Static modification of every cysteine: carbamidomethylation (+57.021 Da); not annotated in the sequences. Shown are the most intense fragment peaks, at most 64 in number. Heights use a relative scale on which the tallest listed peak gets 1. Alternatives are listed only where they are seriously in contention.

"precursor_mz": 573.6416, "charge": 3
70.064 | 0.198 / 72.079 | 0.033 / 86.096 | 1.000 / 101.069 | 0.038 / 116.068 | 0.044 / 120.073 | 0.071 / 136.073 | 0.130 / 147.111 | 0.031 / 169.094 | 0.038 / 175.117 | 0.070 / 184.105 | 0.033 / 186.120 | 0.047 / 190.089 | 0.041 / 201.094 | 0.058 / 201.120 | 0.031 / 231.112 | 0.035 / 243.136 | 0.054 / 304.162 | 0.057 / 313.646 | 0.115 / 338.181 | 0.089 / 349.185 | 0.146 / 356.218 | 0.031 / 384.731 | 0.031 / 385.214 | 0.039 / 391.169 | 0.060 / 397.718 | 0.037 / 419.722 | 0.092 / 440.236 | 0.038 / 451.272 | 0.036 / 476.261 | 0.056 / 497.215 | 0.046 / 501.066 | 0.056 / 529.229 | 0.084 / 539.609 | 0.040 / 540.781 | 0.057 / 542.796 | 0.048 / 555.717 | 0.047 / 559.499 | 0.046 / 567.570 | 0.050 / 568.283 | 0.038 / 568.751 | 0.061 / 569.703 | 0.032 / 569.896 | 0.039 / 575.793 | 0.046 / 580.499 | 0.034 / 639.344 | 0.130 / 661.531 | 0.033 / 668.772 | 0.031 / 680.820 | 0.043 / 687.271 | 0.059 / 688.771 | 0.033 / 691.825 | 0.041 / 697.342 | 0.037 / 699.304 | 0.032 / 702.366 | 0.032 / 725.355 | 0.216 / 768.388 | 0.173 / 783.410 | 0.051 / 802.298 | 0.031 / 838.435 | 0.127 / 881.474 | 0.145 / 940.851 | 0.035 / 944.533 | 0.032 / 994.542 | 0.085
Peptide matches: {"ARN(+0.98)GEPVLIESLTYR": "probable"}
Mods: deamidation on N3; Formula: C75H123N21O25; Matched intensity: 60%; Source protein: 2-oxo acid dehydrogenase (oxdhA2, I3R6U4); Taxon: Haloferax mediterranei; Measured neutral mass: 1717.903 Da; Order not shown by the fragments: A1-E5, S11-T13
Fragment ions:
  86.096 imm. L/I
  725.355 b7
  70.064 imm. P
  768.388 y6
  881.474 y7
  136.073 imm. Y
  639.344 y5
  838.435 b8
  313.646 b6++
  419.722 b8++
  338.181 y2
  994.542 y8
  529.229 b5
  175.117 y1
  540.781 b10++
  476.261 b9++
  575.793 b11-NH3++
  72.079 imm. V
  356.218 LIE internal
  201.120 SL internal

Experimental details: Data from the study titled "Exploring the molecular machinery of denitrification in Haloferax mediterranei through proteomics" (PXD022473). Species of origin: Haloferax mediterranei ATCC 33500. Conditions of this sample: strain: R-4 (ATCC 33500); material: membrane fraction (detergent micelles); genotype: wild type; treatment: anaerobic with 50 mM nitrate (denitrifying); time: 6 days anaerobic incubation; medium: 20% salt water with 0.5% yeast extract; extract: Triton X-100 solubilised membrane proteins; method: reversed-phase peptide LC, positive ESI QTOF, Auto MS/MS. Digestion enzyme: trypsin. Note that fragmentation was by CID.